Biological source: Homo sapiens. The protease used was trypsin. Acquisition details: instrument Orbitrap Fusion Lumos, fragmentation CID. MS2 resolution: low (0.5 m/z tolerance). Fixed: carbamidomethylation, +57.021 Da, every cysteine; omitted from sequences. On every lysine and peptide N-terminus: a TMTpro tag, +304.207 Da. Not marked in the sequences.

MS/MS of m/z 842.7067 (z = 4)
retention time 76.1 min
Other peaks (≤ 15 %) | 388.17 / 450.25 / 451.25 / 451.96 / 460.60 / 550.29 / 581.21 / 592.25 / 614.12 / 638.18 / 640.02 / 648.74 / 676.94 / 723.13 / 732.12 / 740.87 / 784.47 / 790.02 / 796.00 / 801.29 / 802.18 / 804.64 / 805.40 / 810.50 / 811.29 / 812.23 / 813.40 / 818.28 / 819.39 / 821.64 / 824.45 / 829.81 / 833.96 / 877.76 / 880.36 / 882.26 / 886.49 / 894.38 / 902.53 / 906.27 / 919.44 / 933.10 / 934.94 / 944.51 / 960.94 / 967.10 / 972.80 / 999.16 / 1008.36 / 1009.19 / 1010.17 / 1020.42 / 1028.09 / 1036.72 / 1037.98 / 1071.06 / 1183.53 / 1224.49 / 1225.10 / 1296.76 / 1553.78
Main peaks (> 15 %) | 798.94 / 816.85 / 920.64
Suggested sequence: ASQDISNYLNWYQQKPDGTVK
Certainty: high
Modifications: only the fixed ones
Elemental formula: C133[13C]21H238N32[15N]6O45
Theoretical neutral mass: 3366.8030 Da
Precursor mass error: -1.6 ppm
Bond coverage: 10 of 20
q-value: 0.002
Fragment matches: 451.25 (y_1); 550.29 (y_2); 920.64 (y_6); 676.94 (y_7++); 740.87 (y_8++); 886.49 (y_10++); 1036.72 (y_12++); 1020.42 (b_7); 1183.53 (b_8); 592.25 (b_8++); 1296.76 (b_9); 798.94 (b_11++); 880.36 (b_12++); 944.51 (b_13++); 1008.36 (b_14++); 1224.49 (b_15++); 816.85 (b_15+++); 902.53 (y_6-H2O); 801.29 (b_5-H2O)